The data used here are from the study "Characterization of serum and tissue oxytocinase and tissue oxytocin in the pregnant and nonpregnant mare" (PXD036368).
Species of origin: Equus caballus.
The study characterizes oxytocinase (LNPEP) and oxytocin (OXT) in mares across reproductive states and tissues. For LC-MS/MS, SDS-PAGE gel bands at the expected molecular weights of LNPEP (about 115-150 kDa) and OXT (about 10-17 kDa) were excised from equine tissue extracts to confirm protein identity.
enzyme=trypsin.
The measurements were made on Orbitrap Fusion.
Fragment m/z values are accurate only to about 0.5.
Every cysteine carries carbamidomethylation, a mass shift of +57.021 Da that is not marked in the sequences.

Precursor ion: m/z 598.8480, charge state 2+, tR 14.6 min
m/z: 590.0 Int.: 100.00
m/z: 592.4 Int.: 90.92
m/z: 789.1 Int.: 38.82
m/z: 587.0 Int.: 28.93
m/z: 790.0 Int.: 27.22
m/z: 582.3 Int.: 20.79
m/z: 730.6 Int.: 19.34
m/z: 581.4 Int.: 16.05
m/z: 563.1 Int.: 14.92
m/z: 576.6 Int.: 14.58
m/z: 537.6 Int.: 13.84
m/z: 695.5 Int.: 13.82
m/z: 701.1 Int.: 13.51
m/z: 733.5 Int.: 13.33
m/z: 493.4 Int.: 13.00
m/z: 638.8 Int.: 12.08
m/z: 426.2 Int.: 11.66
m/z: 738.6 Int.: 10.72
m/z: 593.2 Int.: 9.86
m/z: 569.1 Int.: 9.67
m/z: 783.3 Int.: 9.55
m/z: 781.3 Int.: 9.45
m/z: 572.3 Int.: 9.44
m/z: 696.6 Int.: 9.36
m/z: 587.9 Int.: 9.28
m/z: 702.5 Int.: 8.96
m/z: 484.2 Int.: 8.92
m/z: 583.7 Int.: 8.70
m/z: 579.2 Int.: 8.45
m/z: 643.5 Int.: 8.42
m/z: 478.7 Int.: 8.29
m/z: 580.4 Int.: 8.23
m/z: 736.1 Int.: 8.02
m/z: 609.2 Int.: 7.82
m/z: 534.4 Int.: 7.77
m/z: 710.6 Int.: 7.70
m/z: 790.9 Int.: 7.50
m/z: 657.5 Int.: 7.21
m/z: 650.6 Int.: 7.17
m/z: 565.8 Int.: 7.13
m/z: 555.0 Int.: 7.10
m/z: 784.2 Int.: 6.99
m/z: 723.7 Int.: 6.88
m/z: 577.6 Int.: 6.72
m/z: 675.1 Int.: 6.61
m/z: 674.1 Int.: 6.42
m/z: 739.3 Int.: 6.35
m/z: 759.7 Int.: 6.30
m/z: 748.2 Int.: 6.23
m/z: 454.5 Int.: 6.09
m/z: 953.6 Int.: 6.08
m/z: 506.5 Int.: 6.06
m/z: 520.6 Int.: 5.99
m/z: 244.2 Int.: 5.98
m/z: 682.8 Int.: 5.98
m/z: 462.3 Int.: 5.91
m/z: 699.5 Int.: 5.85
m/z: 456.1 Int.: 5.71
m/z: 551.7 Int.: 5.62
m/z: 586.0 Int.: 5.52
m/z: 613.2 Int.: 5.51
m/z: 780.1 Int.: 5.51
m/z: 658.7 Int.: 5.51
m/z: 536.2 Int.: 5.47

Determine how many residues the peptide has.
Peptide length = 11 residues.

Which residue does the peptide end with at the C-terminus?
Lysine, written K.

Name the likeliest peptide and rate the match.
ETDGVLKPLPK
Reliability: 99%

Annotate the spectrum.
y2 244.2, y8^2+ 426.2, y4 454.5, b5-18 or y9^2+ 484.2, y10^2+ 534.4, y5 582.3, precursor-18^2+ 590.0, y6 695.5, b9 953.6

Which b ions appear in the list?
b9.

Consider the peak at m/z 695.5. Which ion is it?
m/z 695.5 is assigned as y6, that is, the last 6 residues (LKPLPK), charge 1+.